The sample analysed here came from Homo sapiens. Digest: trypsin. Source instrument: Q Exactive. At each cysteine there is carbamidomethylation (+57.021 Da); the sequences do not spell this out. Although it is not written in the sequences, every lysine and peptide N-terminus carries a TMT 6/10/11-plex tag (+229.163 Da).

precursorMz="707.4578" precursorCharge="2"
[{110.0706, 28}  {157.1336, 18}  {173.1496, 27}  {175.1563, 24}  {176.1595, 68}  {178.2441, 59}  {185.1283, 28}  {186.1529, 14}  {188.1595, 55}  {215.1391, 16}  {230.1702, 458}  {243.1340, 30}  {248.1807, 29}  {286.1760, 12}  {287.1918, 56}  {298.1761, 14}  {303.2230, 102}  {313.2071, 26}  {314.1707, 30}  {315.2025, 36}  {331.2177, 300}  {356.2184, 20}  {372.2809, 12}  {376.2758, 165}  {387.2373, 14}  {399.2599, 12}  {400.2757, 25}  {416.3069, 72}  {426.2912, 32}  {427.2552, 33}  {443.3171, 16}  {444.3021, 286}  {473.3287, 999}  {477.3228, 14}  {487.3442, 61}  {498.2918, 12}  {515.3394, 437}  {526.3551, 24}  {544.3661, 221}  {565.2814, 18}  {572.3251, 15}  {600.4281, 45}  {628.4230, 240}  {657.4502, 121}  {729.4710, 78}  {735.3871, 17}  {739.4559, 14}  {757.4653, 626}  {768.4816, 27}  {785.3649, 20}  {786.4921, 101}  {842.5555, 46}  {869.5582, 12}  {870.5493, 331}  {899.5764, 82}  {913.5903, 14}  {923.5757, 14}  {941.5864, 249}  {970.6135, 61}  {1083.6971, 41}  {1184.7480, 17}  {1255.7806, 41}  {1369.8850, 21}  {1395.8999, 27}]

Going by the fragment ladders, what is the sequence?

Precursor m/z = 707.4578, charge = 2+, neutral mass = 1412.901 Da.

The y series goes from the C-terminus, and its starting value is water plus a proton (19.018):
y1 376.2758: +357.2580 = K(+229.16)
y2 473.3287: +97.0529 = P
y3 544.3661: +71.0374 = A
y4 657.4502: +113.0841 = L/I
y5 786.4921: +129.0419 = E
y6 899.5764: +113.0843 = L/I
y7 970.6135: +71.0371 = A
y8 1083.6971: +113.0836 = L/I
Remainder from the last y ion to MH+: 330.21 = T with the terminal +229.16

b series, read from the N-terminus, starting from a proton (1.007):
b1 331.2177: +330.2104 = T with the terminal +229.16
b2 444.3021: +113.0844 = L/I
b3 515.3394: +71.0373 = A
b4 628.4230: +113.0836 = L/I
b5 757.4653: +129.0423 = E
b6 870.5493: +113.0840 = L/I
b7 941.5864: +71.0371 = A
From the final b ion to the full peptide (MH+, water subtracted): 454.31 = a gap that could be K(+229.16) + P

Assigned peptide TLALELAPK, theoretical mass 1412.901 Da. Telling L from I takes more than these masses.

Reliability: 99%
Peak assignments: 157.1336 internal-LA-28, 185.1283 internal-LA, 215.1391 internal-LE-28, 230.1702 tag ion, 243.1340 internal-LE, 303.2230 a1, 314.1707 internal-ALE, 331.2177 b1, 356.2184 internal-LEL, 376.2758 y1, 416.3069 a2, 426.2912 b2-18, 427.2552 internal-LALE, 444.3021 b2, 473.3287 y2, 487.3442 a3, 515.3394 b3, 526.3551 y3-18, 544.3661 y3, 600.4281 a4, 628.4230 b4, 657.4502 y4, 729.4710 a5, 739.4559 b5-18, 757.4653 b5, 768.4816 y5-18, 786.4921 y5, 842.5555 a6, 870.5493 b6, 899.5764 y6, 913.5903 a7, 923.5757 b7-18, 941.5864 b7, 970.6135 y7, 1083.6971 y8